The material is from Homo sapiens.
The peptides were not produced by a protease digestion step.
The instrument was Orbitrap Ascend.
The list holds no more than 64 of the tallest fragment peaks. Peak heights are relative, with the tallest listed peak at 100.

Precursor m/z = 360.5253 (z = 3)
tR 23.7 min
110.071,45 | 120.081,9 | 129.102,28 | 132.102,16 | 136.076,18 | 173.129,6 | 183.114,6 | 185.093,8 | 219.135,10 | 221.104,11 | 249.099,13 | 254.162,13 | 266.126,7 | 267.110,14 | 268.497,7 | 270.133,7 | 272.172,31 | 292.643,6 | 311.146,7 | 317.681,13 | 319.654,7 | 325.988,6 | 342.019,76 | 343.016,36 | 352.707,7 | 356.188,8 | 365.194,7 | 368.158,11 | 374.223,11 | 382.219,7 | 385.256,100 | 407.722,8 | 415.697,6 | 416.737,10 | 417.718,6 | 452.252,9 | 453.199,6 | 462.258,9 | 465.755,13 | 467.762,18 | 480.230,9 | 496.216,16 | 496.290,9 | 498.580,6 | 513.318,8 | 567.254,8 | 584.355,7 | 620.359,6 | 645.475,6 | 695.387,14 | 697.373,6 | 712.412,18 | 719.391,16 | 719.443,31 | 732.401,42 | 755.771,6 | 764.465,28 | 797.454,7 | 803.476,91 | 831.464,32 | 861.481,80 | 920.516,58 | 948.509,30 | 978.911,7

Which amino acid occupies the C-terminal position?
L/I, leucine or isoleucine.

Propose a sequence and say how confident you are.
TEHQAQPRL (confident)

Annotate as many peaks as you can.
- y3, 385.26
- imm H, 110.07
- y6, 712.41
- y1, 132.10
- b4, 496.22
- y6-NH3, 695.39
- b3, 368.16
- y4-NH3, 496.29
- b5, 567.25
- y4, 513.32
- y5, 584.36
- int(QPR), 382.22

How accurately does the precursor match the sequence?
Error +2.0 ppm vs. calculated m/z 360.5246.

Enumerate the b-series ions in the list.
b3, b4 and b5.

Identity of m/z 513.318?
The signal at m/z 513.318 is annotated y4: the last 4 residues (QPRL), charge 1+.

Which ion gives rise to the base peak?
Ion y3 is the peak at m/z 385.256: the last 3 residues (PRL), charge 1+.